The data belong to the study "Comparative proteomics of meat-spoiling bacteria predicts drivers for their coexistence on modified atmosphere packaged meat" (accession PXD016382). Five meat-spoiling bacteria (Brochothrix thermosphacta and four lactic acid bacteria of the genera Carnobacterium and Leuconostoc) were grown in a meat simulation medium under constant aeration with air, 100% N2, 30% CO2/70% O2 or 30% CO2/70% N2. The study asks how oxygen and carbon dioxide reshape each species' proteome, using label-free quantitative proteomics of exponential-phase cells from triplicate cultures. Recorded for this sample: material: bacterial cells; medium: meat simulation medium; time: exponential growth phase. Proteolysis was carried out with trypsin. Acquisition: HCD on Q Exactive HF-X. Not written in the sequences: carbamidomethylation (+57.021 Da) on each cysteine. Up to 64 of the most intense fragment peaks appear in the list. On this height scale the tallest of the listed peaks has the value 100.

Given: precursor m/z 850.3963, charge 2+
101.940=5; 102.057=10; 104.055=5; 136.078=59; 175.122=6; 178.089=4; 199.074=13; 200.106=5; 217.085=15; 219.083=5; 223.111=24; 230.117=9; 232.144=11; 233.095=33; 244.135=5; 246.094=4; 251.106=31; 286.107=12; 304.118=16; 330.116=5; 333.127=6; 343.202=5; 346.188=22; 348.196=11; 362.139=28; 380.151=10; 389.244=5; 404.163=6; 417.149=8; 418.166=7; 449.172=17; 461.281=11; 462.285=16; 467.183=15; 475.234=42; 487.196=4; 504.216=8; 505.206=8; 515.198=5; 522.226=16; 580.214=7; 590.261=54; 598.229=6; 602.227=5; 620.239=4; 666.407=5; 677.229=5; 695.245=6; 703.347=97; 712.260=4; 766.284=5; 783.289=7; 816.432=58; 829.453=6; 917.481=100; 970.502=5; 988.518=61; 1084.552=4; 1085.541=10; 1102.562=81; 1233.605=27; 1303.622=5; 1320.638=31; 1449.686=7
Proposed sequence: YSESMNATILDENGR
Confidence: firm
Elemental formula: C69H110N20O28S; Error: +15.4 ppm; Matched intensity: 85%; Bond coverage: 13 of 14; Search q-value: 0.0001; Source protein: Proline--tRNA ligase (proS, A0AAW8RAA0); Taxon: Carnobacterium divergens; Neutral mass: 1698.778 Da
Labelled peaks: 102.057: E immonium, 104.055: M immonium, 136.078: Y immonium, 175.122: y1, 199.074: int. SE-H2O, 217.085: int. SE, 219.083: int. SM, 223.111: a2, 232.144: y2, 233.095: b2-H2O, 246.094: int. MN, 251.106: b2, 286.107: int. SES-H2O, 304.118: int. SES, 333.127: int. SMN, 346.188: y3, 362.139: b3-H2O, 380.151: b3, 404.163: int. SMNA, 449.172: b4-H2O, 467.183: b4, 475.234: y4, 580.214: b5-H2O, 590.261: y5, 598.229: b5, 695.245: b6-NH3, 703.347: y6, 766.284: b7-NH3, 816.432: y7, 917.481: y8, 970.502: y9-H2O, 988.518: y9, 1084.552: y10-H2O, 1085.541: y10-NH3, 1102.562: y10, 1233.605: y11, 1303.622: y12-NH3, 1320.638: y12, 1449.686: y13